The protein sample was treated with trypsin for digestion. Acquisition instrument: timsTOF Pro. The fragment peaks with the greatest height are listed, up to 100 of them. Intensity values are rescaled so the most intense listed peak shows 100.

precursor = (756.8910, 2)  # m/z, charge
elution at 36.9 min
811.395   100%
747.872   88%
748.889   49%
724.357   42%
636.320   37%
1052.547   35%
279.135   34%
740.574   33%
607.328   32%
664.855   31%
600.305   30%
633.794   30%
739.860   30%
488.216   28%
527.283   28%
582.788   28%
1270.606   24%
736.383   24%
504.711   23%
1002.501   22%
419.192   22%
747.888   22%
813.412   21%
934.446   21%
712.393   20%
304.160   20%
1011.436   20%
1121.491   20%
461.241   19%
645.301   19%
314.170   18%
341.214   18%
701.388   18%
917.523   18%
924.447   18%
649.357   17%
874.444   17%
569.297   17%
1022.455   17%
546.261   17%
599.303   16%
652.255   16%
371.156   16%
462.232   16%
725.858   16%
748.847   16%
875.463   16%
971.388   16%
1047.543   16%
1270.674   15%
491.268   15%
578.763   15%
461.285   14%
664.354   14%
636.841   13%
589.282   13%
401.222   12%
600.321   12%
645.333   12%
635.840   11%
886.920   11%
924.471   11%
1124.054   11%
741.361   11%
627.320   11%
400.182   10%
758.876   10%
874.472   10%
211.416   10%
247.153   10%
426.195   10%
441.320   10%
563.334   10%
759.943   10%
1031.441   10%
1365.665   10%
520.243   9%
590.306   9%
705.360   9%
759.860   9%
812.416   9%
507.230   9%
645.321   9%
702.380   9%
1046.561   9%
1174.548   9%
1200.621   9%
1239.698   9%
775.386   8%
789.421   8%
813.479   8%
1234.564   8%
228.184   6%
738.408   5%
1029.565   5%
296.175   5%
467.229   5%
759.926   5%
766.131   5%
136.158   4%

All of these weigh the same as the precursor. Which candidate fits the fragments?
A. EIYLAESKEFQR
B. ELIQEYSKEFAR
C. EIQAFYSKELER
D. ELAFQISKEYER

D

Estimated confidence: 0.99
Ions assigned: y6 811.395, y5 724.357, y8 1052.547, y9^2 600.305, p-H2O^2 747.888, y2 304.160, b4 461.241, b3 314.170, b8 917.523, y7 924.471, y10-NH3^2 627.320, b6 702.380, b9 1046.561, b7 789.421, y3 467.229